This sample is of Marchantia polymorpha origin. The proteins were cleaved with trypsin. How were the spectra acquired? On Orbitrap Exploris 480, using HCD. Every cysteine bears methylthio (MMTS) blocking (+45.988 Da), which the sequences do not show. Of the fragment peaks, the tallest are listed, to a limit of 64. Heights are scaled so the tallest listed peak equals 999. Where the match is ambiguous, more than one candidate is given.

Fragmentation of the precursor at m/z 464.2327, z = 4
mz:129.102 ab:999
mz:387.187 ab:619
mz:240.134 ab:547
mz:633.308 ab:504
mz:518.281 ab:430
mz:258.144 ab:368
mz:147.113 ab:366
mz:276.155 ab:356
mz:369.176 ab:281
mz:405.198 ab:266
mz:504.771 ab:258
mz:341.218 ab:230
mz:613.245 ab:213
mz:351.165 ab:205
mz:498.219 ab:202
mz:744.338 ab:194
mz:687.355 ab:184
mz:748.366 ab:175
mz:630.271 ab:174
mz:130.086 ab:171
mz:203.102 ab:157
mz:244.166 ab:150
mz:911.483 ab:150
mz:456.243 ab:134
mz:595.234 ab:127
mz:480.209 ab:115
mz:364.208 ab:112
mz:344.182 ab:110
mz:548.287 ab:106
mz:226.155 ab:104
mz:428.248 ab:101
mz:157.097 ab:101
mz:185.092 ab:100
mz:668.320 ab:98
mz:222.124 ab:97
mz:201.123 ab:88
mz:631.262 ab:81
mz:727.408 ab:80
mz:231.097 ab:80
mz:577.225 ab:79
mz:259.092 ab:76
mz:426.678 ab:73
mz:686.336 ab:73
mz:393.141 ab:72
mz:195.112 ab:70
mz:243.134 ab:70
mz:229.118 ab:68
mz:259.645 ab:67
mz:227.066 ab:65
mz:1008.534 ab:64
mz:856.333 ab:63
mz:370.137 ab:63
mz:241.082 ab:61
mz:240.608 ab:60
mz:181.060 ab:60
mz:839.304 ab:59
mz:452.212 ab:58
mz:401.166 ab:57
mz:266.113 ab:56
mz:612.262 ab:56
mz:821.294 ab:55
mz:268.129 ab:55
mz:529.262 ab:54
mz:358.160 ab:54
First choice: TEKPTSDSPPKEESPPK (prob. 0.99)
Modified residues: none | Precursor mass error: -2.0 ppm | Matched intensity: 42% | Cleavages seen: 11 of 16 | Source protein: Remorin C-terminal domain-containing protein (AXG93_4332s1040, A0A176W2E2) | Location: 572-588 | Residues whose order the peaks leave open: T1-E2, T5-D7, P10-K11
Fragment matches:
mz:129.102 ab:999 "y1-H2O"
mz:387.187 ab:619 "int KEE"
mz:240.134 ab:547 "?"
mz:633.308 ab:504 "?"
mz:518.281 ab:430 "?"
mz:258.144 ab:368 "?"
mz:147.113 ab:366 "y1"
mz:276.155 ab:356 "?"
mz:369.176 ab:281 "int KEE-H2O"
mz:405.198 ab:266 "?"
mz:504.771 ab:258 "y9(2+)"
mz:341.218 ab:230 "y3"
mz:613.245 ab:213 "?"
mz:351.165 ab:205 "?"
mz:498.219 ab:202 "?"
mz:744.338 ab:194 "?"
mz:687.355 ab:184 "?"
mz:748.366 ab:175 "y14(2+)"
mz:630.271 ab:174 "?"
mz:130.086 ab:171 "y1-NH3"
mz:203.102 ab:157 "a2"
mz:244.166 ab:150 "y2"
mz:911.483 ab:150 "y8"
mz:456.243 ab:134 "b4"
mz:595.234 ab:127 "?"
mz:480.209 ab:115 "?"
mz:364.208 ab:112 "?"
mz:344.182 ab:110 "?"
mz:548.287 ab:106 "y10(2+)"
mz:226.155 ab:104 "y2-H2O"
mz:428.248 ab:101 "y4"
mz:157.097 ab:101 "?"
mz:185.092 ab:100 "?"
mz:668.320 ab:98 "y6-H2O"
mz:222.124 ab:97 "?"
mz:201.123 ab:88 "?"
mz:631.262 ab:81 "?"
mz:727.408 ab:80 "?"
mz:231.097 ab:80 "b2"
mz:577.225 ab:79 "?"
mz:259.092 ab:76 "?"
mz:426.678 ab:73 "?"
mz:686.336 ab:73 "y6"
mz:393.141 ab:72 "?"
mz:195.112 ab:70 "?"
mz:243.134 ab:70 "?"
mz:229.118 ab:68 "?"
mz:259.645 ab:67 "?"
mz:227.066 ab:65 "?"
mz:1008.534 ab:64 "y9"
mz:856.333 ab:63 "?"
mz:370.137 ab:63 "?"
mz:241.082 ab:61 "?"
mz:240.608 ab:60 "?"
mz:181.060 ab:60 "?"
mz:839.304 ab:59 "?"
mz:452.212 ab:58 "?"
mz:401.166 ab:57 "int PTSD"
mz:266.113 ab:56 "?"
mz:612.262 ab:56 "?"
mz:821.294 ab:55 "?"
mz:268.129 ab:55 "?"
mz:529.262 ab:54 "?"
mz:358.160 ab:54 "?"